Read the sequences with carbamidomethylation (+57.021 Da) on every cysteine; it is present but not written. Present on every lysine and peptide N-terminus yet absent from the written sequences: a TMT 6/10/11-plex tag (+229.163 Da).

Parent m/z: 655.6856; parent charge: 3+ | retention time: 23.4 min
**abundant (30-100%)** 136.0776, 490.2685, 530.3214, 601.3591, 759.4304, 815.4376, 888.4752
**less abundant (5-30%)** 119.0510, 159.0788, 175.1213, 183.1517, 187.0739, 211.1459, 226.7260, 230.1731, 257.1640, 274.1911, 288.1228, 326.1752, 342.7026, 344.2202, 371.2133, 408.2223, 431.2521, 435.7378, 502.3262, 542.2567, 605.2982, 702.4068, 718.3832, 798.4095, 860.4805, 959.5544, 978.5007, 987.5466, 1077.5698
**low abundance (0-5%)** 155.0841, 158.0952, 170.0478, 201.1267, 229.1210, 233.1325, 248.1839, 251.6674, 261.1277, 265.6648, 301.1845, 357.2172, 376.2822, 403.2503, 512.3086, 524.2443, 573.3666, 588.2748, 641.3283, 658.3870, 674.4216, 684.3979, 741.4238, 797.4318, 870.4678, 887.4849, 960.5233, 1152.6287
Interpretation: NSVATGEVYPLDSEVR (0.99)
PTMs: only the fixed ones
Molecular formula: C82[13C]4H138N21[15N]O30
Monoisotopic mass: 1964.0054 Da
Precursor error: +15.0 ppm
Intensity explained: 90%
Backbone bonds with an ion: 14 of 15
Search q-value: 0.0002
Observed mass: 1964.035 Da
Residues the ladder does not order: S13-E14
Ions assigned:
- 136.08: imm Y
- 158.10: y1-NH3
- 159.08: internal TG
- 175.12: y1
- 183.15: internal PL-CO
- 187.07: internal GE
- 201.13: internal EV-CO
- 211.15: internal PL
- 229.12: internal EV
- 230.17: cleaved tag
- 233.13: internal YP-CO
- 257.16: y2-NH3
- 261.13: internal YP
- 274.19: y2
- 288.12: internal TGE
- 326.18: internal PLD
- 344.22: b1
- 408.22: y7 2+
- 431.25: b2
- 490.27: y4
- 502.33: a3
- 512.31: b3-H2O
- 530.32: b3
- 542.26: internal PLDSE
- 573.37: a4
- 588.27: y5-NH3
- 601.36: b4
- 605.30: y5
- 641.33: internal PLDSEV
- 674.42: a5
- 684.40: b5-H2O
- 702.41: b5
- 718.38: y6
- 741.42: b6-H2O
- 759.43: b6
- 797.43: y7-H2O
- 798.41: y7-NH3
- 815.44: y7
- 860.48: a7
- 870.47: b7-H2O
- 888.48: b7
- 959.55: a8
- 978.50: y8
- 987.55: b8
- 1077.57: y9

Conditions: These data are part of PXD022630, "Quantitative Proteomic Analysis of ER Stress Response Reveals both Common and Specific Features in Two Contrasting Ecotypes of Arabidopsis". Species sampled: Arabidopsis thaliana. Digest: trypsin. Spectra were recorded on Q Exactive using HCD fragmentation.